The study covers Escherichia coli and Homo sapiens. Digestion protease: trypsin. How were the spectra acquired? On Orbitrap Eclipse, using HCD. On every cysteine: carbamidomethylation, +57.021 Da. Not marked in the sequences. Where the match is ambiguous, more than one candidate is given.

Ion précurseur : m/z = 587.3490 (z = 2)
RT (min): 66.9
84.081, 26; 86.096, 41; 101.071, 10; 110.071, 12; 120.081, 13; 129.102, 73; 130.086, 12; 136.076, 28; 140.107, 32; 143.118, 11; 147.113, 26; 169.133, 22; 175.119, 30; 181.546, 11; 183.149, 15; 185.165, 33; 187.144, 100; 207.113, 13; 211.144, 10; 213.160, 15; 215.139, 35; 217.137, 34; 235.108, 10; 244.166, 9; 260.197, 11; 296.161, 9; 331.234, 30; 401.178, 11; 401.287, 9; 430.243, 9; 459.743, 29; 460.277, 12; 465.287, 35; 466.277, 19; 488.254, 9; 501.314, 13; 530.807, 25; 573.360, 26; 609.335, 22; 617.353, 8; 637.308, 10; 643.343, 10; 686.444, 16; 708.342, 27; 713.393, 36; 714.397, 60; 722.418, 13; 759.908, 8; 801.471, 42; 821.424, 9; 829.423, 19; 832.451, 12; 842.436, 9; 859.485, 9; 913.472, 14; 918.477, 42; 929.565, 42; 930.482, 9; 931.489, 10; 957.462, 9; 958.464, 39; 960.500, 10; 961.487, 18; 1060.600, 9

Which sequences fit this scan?
IMKDILEK[+56.0262]K
Estimated confidence: 90%

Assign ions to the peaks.
129.102: y1-H2O
929.565: y7
801.471: y6
86.096: L/I immonium
465.287: y7²⁺
217.137: a2
331.234: y2
147.113: y1
573.360: y4
84.081: K-NH3 immonium
530.807: y8²⁺
686.444: y5
460.277: y3
130.086: y1-NH3
488.254: b4
1060.600: y8

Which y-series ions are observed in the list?
y1, y2, y3, y4, y5, y6, y7 and y8.

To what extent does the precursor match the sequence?
Theoretical m/z = 587.3492, thus error = -0.4 ppm.